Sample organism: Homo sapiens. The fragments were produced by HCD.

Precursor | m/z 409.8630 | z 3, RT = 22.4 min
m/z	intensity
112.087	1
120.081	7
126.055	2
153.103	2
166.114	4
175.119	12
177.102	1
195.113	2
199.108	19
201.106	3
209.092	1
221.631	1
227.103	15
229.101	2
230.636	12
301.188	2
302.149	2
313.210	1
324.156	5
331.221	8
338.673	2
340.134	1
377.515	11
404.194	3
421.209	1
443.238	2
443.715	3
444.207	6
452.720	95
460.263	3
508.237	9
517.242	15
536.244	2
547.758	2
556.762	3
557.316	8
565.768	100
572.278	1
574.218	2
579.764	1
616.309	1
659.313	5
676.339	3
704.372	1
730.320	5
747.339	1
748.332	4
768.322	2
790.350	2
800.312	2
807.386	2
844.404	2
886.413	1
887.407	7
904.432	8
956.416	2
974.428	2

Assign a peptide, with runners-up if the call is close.
PPEPMSEERR
How sure: strong

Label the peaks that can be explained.
| m/z | ion |
|---|---|
| 112.087 | immonium R-NH3 |
| 166.114 | y2(2+) |
| 175.119 | y1 |
| 177.102 | b2-H2O |
| 195.113 | b2 |
| 199.108 | internal-PE-CO |
| 201.106 | internal-PM-CO |
| 209.092 | internal-PE-H2O |
| 221.631 | y3-H2O(2+) |
| 227.103 | internal-PE |
| 229.101 | internal-PM |
| 230.636 | y3(2+) |
| 302.149 | y7(3+) |
| 313.210 | y2-H2O |
| 324.156 | b3 |
| 331.221 | y2 |
| 338.673 | y5(2+) |
| 377.515 | y9(3+) |
| 404.194 | y6(2+) |
| 421.209 | b4 |
| 443.238 | y3-NH3 |
| 443.715 | y7-H2O(2+) |
| 444.207 | y7-NH3(2+) |
| 452.720 | y7(2+) |
| 460.263 | y3 |
| 508.237 | y8-H2O(2+) |
| 517.242 | y8(2+) |
| 556.762 | y9-H2O(2+) |
| 565.768 | y9(2+) |
| 572.278 | y4-NH3 |
| 574.218 | internal-PMSEE |
| 659.313 | y5-NH3 |
| 676.339 | y5 |
| 730.320 | internal-PMSEER |
| 768.322 | b7 |
| 790.350 | y6-NH3 |
| 807.386 | y6 |
| 887.407 | y7-NH3 |
| 904.432 | y7 |